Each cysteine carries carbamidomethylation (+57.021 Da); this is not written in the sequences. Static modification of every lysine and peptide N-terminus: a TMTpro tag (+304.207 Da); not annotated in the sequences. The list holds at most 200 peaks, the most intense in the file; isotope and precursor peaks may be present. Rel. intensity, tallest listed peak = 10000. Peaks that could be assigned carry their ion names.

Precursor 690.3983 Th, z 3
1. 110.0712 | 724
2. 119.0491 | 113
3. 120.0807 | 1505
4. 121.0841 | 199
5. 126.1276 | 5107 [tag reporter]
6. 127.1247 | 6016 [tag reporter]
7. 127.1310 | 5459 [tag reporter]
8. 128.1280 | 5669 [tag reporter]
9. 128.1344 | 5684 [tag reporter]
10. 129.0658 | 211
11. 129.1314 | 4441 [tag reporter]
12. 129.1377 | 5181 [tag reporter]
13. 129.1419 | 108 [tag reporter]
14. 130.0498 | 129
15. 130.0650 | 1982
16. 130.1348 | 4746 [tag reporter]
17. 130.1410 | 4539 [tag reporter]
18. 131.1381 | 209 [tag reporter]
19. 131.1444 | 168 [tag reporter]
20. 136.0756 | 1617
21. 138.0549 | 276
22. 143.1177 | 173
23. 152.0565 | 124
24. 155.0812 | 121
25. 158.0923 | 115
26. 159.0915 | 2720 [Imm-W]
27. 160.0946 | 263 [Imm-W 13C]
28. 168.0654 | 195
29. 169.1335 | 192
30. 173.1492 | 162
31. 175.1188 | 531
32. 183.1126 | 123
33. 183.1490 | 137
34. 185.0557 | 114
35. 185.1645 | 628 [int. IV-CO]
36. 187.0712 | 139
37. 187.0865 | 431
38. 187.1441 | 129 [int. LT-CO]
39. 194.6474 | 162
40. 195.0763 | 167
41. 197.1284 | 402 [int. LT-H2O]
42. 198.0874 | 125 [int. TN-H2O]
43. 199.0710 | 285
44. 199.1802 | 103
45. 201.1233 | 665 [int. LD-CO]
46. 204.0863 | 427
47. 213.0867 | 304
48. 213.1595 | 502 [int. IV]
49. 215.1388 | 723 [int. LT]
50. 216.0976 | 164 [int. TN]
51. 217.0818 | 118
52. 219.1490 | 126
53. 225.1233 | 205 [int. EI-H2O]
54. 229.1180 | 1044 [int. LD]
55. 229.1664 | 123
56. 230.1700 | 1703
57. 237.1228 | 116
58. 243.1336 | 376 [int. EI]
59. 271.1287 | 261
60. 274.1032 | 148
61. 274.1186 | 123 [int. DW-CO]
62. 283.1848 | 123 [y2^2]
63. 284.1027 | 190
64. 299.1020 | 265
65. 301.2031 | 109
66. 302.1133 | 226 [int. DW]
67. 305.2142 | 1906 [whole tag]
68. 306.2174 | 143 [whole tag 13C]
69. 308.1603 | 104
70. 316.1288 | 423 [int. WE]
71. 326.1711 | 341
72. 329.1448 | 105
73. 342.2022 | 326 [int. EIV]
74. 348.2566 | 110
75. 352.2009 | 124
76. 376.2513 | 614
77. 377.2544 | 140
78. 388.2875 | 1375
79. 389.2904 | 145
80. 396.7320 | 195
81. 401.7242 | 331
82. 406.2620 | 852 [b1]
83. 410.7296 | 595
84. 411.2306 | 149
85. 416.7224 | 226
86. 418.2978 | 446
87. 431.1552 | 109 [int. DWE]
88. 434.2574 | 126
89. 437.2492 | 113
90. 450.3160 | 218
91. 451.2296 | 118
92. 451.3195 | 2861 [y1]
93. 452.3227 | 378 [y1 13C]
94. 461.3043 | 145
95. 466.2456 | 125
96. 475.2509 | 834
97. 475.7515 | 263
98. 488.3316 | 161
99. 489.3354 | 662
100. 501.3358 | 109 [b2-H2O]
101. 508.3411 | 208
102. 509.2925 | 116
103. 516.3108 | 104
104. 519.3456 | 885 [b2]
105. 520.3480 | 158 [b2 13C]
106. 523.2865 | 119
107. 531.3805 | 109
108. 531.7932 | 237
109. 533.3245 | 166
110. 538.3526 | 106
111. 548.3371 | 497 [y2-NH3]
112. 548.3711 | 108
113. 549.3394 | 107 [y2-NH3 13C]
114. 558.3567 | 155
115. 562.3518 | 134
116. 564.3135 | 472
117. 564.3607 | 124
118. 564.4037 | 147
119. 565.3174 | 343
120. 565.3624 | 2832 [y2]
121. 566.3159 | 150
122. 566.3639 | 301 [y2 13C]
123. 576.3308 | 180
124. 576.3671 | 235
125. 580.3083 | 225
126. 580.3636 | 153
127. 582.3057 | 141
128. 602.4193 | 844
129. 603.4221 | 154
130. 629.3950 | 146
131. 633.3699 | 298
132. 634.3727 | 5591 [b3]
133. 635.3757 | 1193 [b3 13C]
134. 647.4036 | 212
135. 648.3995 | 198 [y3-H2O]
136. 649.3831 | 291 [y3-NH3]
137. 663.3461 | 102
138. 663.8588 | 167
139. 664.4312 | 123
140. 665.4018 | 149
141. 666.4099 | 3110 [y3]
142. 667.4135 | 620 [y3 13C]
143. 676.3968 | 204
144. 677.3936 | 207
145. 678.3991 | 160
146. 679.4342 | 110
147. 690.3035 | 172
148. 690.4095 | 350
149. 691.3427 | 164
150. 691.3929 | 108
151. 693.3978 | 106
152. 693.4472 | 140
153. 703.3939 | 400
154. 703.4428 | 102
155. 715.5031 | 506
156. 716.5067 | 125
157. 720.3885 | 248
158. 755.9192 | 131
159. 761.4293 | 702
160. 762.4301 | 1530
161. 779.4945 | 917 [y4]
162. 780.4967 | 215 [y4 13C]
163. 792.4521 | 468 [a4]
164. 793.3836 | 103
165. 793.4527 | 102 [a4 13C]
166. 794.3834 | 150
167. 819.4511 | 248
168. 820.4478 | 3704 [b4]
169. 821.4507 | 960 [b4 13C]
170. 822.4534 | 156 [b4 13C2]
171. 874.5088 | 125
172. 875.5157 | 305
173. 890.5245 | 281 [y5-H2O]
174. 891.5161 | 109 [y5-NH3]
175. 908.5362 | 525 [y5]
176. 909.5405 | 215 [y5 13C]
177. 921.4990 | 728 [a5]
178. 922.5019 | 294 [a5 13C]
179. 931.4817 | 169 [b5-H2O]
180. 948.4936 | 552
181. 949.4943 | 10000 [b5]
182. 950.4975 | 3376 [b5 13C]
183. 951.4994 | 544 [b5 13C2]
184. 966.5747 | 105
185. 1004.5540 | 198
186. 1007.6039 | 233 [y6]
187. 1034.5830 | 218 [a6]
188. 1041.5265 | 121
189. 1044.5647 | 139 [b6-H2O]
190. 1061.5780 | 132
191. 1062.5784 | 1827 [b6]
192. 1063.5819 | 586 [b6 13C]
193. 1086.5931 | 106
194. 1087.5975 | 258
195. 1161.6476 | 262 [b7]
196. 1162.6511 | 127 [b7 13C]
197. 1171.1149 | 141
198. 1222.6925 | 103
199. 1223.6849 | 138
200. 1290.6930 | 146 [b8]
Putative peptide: TLDWEIVELTNK (very strong)
Intensity explained: 75%
Backbone bonds with an ion: 11 of 11
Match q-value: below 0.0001
Protein's organism: Homo sapiens

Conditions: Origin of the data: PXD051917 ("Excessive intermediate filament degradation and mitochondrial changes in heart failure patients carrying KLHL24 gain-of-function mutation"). The biological source of the sample is Homo sapiens. The peptides come from proteins digested with trypsin. For these measurements the instrument was Orbitrap Exploris 480 and fragmentation was done by HCD.